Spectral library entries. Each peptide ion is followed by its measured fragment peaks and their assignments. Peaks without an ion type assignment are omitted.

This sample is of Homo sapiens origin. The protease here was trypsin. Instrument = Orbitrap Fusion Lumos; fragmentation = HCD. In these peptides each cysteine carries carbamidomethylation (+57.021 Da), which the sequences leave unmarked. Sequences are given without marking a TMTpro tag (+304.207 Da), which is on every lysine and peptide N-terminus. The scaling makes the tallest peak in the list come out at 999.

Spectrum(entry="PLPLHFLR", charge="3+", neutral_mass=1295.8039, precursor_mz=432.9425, data={110.071: (420, "H immonium"), 120.081: (52, "F immonium"), 158.092: (37, "y1-NH3+"), 175.119: (296, "y1+"), 233.165: (84, "int. FL-CO"), 251.150: (79, "int. LH"), 257.140: (113, "int. HF-CO"), 261.160: (26, "int. FL"), 271.176: (50, "y2-NH3+"), 285.135: (195, "int. HF"), 286.669: (271, "y4++"), 288.203: (110, "y2+"), 305.214: (855, "cleaved tag"), 343.211: (24, "y5++"), 348.203: (78, "int. PLH"), 374.272: (47, "a1+"), 391.737: (33, "y6++"), 398.219: (91, "int. LHF"), 418.245: (57, "y3-NH3+"), 435.271: (417, "y3+"), 487.357: (361, "a2+"), 495.271: (39, "int. PLHF"), 515.352: (999, "b2+"), 555.304: (89, "y4-NH3+"), 572.330: (598, "y4+"), 608.355: (23, "int. PLHFL"), 685.414: (259, "y5+"), 697.493: (67, "a4+"), 725.488: (94, "b4+"), 765.440: (44, "y6-NH3+"), 782.466: (426, "y6+"), 895.550: (53, "y7+")})
Estimated confidence: 90%

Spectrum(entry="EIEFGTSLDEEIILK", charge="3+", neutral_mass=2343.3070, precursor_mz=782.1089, data={120.081: (243, "F immonium"), 305.214: (89, "cleaved tag"), 374.121: (99, "int. DEE"), 434.257: (110, "b1+"), 451.321: (999, "y1+"), 564.405: (731, "y2+"), 676.383: (248, "b3+"), 677.488: (485, "y3+"), 790.573: (127, "y4+"), 823.454: (295, "b4+"), 880.476: (215, "b5+"), 981.520: (223, "b6+"), 1050.541: (180, "b7-H2O+"), 1068.556: (115, "b7+"), 1163.619: (92, "b8-H2O+"), 1296.664: (97, "b9+")})
Estimated confidence: 99%

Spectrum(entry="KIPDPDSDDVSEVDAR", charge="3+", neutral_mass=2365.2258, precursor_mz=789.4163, data={175.119: (90, "y1+"), 246.156: (853, "y2+"), 305.215: (65, "cleaved tag"), 369.263: (184, "b1++"), 425.805: (247, "b2++"), 460.251: (47, "y4+"), 531.845: (999, "b4++"), 637.884: (93, "b6++"), 676.326: (58, "y6+"), 737.518: (58, "b1+"), 775.395: (188, "y7+"), 796.429: (107, "b9++"), 890.421: (140, "y8+"), 1092.480: (238, "y10+"), 1304.560: (738, "y12+"), 1516.640: (118, "y14+"), 1517.644: (154, "y14+ isotope")})
Estimated confidence: 99%

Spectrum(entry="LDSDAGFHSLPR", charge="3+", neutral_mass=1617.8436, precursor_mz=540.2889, data={110.071: (486, "H immonium"), 120.081: (523, "F immonium"), 175.119: (129, "y1+"), 255.145: (195, "y2-NH3+"), 272.172: (269, "y2+"), 296.172: (210, "y5-H2O++"), 305.177: (545, "y5++"), 378.711: (84, "y6++"), 385.256: (178, "y3+"), 418.299: (236, "b1+"), 442.741: (243, "y8++"), 472.288: (999, "y4+"), 533.326: (259, "b2+"), 609.347: (612, "y5+"), 620.358: (117, "b3+"), 735.386: (811, "b4+"), 756.416: (135, "y6+"), 806.423: (145, "b5+"), 813.437: (289, "y7+"), 863.444: (563, "b6+"), 884.474: (206, "y8+"), 982.517: (160, "a7+"), 999.501: (80, "y9+"), 1010.512: (233, "b7+"), 1086.532: (133, "y10+"), 1201.559: (247, "y11+")})
Estimated confidence: 99%

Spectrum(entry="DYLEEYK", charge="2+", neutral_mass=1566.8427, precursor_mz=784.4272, data={305.214: (307, "cleaved tag"), 420.242: (403, "b1+"), 451.320: (999, "y1+"), 583.304: (144, "b2+"), 614.384: (321, "y2+"), 696.389: (215, "b3+"), 743.425: (157, "y3+"), 825.431: (285, "b4+"), 872.468: (227, "y4+"), 954.474: (421, "b5+"), 985.552: (111, "y5+"), 1117.539: (175, "b6+"), 1148.618: (194, "y6+")})
Estimated confidence: 99%

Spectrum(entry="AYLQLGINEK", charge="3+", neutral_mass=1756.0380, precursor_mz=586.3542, data={136.076: (32, "Y immonium"), 216.098: (35, "int. NE-CO"), 226.082: (56, "int. NE-H2O"), 242.150: (76, "int. LQ"), 244.092: (31, "int. NE"), 305.214: (92, "cleaved tag"), 376.251: (247, "b1+"), 451.320: (502, "y1+"), 511.320: (57, "a2+"), 539.315: (999, "b2+"), 562.353: (81, "y2-H2O+"), 580.363: (271, "y2+"), 624.404: (71, "a3+"), 652.399: (686, "b3+"), 677.379: (179, "y3-NH3+"), 694.406: (602, "y3+"), 752.463: (104, "a4+"), 780.458: (972, "b4+"), 807.490: (69, "y4+"), 847.485: (77, "y5-NH3+"), 864.511: (182, "y5+"), 893.542: (132, "b5+"), 933.537: (74, "b6-NH3+"), 950.563: (456, "b6+"), 977.595: (48, "y6+")})
Estimated confidence: 99%